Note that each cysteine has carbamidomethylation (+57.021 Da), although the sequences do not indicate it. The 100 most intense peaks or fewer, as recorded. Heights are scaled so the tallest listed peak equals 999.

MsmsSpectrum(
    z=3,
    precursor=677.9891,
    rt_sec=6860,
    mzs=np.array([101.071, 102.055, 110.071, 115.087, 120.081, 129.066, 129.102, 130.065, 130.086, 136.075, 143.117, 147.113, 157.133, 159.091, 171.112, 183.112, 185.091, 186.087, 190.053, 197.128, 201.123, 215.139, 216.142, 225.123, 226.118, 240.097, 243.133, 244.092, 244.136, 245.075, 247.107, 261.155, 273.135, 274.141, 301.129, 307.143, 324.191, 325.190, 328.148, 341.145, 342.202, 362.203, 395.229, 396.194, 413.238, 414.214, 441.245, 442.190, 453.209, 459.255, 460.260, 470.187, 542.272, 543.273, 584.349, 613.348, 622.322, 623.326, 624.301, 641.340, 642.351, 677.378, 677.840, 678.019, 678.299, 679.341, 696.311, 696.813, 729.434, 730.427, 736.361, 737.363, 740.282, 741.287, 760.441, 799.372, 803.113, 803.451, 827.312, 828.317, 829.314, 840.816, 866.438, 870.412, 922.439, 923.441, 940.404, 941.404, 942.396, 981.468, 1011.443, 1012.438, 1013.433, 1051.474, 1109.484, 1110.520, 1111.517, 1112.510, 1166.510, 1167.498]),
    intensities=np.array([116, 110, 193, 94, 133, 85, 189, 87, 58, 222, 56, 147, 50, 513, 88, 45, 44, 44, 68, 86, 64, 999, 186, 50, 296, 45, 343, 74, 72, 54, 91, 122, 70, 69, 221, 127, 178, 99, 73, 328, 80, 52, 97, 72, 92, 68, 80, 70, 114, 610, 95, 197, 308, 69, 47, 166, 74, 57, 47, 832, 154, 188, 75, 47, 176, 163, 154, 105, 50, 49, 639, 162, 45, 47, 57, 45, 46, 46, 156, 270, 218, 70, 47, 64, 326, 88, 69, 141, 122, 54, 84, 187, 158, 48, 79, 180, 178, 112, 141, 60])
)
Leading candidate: HYLQVPQDEWGGYPTGGK
Chance of being right: 0.99
Also possible: none close
Modifications: none | Calculated monoisotopic mass: 2030.9486 Da | Precursor mass error: -1.6 ppm | Cleavages seen: 13 of 17 | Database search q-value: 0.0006 | Protein: Disks large-associated protein 2 (DLGAP2, Q9P1A6) | Location: 406-423 | Taxon: Homo sapiens | Neutral mass: 2030.945 Da | Specificity: one end was not made by the enzyme
Annotation:
b5 641.340
y8 736.361
y5 459.255
Imm-W 159.091
int PQD 341.145
y9 922.439
b4 542.272
int PQ 226.118
Imm-Y 136.075
b2 301.129
int PQDE 470.187
Imm-H 110.071
y1-H2O 129.102
b9 1110.520
b9 iso1 1111.517
a5 613.348
y8 iso1 737.363
y13++ 696.311
y1 147.113
y11 1166.510
y3 261.155
Imm-Q 101.071
y9-NH3++ 453.209
Imm-E 102.055
y13++ iso1 696.813
y5 iso1 460.260
y9 iso1 923.441
int VP 197.128
y5-H2O 441.245
y6 622.322
int QD 244.092
a2 273.135
b4 iso1 543.273
b3 414.214
y1-NH3 130.086
y6 iso1 623.326
int DE 245.075
b8 981.468
y4 362.203
y10 1051.474

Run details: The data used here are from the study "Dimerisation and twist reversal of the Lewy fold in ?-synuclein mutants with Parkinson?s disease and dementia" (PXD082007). The sample analysed here came from Homo sapiens. The sample: material: brain; extract: sarkosyl-insoluble fraction; method: label-free LC-MS/MS, Q Exactive Plus. Protease: trypsin. The spectra were recorded with HCD fragmentation.